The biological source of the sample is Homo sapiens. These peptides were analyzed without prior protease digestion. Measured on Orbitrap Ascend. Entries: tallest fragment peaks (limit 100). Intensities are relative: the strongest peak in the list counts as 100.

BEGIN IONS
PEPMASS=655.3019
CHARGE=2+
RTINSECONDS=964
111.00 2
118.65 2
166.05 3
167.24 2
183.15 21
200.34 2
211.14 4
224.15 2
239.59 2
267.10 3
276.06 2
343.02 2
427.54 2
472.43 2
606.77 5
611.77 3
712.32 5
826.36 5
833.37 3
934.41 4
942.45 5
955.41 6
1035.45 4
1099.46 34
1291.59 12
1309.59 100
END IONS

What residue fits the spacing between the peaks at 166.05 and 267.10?
Observed difference: 101.05. Matching residue: threonine (T). Residue mass: 101.05.

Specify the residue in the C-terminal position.
M, methionine.

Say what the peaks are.
166.05,y1
183.15,a2
211.14,b2
267.10,y2
606.77,y11++
712.32,y6
826.36,y7
942.45,b9
955.41,y8
1099.46,y10
1309.59,precursor

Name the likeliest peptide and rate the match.
PIGSENSEKTTM(ox)
Estimated probability: 99%

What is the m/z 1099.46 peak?
m/z 1099.46 = y10; the last 10 residues (GSENSEKTTM), charge 1+.